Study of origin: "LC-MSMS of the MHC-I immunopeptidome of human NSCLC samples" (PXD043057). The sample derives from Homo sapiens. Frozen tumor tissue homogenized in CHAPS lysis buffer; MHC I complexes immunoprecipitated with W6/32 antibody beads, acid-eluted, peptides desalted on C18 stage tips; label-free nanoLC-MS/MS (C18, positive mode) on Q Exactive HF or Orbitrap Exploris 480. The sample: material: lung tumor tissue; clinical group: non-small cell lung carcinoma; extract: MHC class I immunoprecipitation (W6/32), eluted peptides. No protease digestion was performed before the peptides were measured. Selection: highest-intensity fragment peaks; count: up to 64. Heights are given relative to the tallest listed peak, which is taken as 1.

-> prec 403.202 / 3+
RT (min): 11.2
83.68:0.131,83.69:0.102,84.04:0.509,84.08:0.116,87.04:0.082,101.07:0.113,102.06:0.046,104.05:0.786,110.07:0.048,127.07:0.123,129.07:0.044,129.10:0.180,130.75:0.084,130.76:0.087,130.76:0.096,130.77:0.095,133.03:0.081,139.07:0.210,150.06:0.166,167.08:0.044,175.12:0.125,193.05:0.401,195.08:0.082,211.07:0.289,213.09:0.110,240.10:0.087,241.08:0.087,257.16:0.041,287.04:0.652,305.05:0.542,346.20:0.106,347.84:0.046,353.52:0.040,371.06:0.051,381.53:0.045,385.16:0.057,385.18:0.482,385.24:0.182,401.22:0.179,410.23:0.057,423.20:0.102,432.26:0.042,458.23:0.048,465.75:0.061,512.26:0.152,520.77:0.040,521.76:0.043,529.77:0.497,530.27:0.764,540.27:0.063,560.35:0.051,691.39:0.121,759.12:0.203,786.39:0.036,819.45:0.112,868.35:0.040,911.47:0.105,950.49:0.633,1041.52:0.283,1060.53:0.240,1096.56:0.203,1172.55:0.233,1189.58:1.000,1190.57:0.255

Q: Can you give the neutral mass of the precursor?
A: Using (m/z − 1.00728) × 3, the mass is 1206.584 Da.

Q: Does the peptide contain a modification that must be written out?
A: No, there is none to report.

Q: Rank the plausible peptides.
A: QEMQKRKEM, 99%

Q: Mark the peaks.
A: 84.04 = immonium E-H2O; 84.08 = immonium K-NH3; 101.07 = a1; 102.06 = immonium E; 104.05 = immonium M; 150.06 = y1; 240.10 = b2-H2O; 241.08 = b2-NH3; 346.20 = y5^2; 401.22 = y6-H2O^2; 410.23 = y6^2; 520.77 = b8-H2O^2; 529.77 = b8^2; 540.27 = y8^2; 691.39 = y5; 819.45 = y6; 950.49 = y7; 1041.52 = b8-NH3

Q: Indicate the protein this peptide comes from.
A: Splicing factor, proline- and glutamine-rich (SFPQ, P23246), residues 555 to 563.

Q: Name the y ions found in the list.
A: y1, y5, y6, y7 and y8.

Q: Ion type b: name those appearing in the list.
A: b8.